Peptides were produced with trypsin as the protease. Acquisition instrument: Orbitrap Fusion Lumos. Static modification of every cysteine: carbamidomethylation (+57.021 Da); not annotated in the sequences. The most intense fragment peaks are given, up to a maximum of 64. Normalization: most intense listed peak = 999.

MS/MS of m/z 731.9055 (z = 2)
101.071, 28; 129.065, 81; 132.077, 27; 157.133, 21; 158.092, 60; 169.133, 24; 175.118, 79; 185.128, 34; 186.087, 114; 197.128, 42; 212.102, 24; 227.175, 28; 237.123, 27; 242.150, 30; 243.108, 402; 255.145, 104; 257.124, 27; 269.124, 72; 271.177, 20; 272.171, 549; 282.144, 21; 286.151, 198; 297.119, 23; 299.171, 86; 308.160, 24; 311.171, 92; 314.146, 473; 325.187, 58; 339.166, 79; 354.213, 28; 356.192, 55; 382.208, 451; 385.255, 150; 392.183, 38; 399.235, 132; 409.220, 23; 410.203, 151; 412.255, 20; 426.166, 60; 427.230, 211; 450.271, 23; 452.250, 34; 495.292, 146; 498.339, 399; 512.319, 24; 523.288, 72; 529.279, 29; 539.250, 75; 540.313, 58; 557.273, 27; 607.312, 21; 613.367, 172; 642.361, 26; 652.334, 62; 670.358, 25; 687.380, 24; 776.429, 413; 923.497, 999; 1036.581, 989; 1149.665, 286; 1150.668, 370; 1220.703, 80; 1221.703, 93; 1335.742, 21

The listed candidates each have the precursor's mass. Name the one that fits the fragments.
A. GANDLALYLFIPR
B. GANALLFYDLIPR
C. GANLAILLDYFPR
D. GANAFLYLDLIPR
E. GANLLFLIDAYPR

Choice B (GANALLFYDLIPR). b and y ions matched in the spectrum: 6 for A, 16 for B, 10 for C, 10 for D and 6 for E.

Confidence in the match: 0.99
Marked peaks: 101.071 is a2+, 129.065 is b2+, 157.133 is int. AL-CO, 158.092 is y1-NH3+, 175.118 is y1+, 185.128 is int. AL, 186.087 is int. AN, 227.175 is int. LL, 243.108 is b3+, 255.145 is y2-NH3+, 257.124 is int. ANA, 272.171 is y2+, 286.151 is a4+, 297.119 is b4-NH3+, 299.171 is int. NAL, 314.146 is b4+, 385.255 is y3+, 392.183 is int. YDL, 399.235 is a5+, 409.220 is b5-H2O+, 410.203 is b5-NH3+, 412.255 is int. NALL, 426.166 is int. FYD, 427.230 is b5+, 498.339 is y4+, 512.319 is a6+, 523.288 is b6-NH3+, 539.250 is int. LFYD, 540.313 is b6+, 613.367 is y5+, 670.358 is b7-NH3+, 687.380 is b7+, 776.429 is y6+, 923.497 is y7+, 1036.581 is y8+, 1149.665 is y9+, 1150.668 is y9+ isotope, 1220.703 is y10+, 1221.703 is y10+ isotope